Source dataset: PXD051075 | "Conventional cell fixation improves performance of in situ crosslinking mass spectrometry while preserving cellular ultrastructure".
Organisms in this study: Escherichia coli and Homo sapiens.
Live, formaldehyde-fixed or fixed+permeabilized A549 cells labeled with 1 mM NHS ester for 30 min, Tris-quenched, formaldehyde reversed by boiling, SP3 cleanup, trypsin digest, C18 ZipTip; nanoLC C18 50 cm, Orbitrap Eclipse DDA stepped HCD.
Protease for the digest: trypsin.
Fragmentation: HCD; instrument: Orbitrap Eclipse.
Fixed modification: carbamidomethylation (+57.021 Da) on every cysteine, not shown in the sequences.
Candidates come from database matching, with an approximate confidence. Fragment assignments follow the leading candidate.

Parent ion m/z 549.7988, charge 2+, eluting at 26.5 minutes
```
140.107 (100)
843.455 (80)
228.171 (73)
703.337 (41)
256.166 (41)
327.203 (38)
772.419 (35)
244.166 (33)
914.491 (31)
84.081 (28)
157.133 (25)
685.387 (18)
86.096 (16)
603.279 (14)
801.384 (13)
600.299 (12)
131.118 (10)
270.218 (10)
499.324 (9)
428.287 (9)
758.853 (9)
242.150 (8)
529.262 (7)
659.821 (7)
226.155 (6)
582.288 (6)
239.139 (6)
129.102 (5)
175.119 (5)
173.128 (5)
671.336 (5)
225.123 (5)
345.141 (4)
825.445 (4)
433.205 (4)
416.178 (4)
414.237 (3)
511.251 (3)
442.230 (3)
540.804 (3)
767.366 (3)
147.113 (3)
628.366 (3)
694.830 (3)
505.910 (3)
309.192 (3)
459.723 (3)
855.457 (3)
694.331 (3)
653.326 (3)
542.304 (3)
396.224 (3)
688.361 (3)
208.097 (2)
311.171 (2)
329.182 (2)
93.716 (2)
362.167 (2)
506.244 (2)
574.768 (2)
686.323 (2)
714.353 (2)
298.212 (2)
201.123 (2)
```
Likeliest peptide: no peptide assigned
Observed mass: 1097.583 Da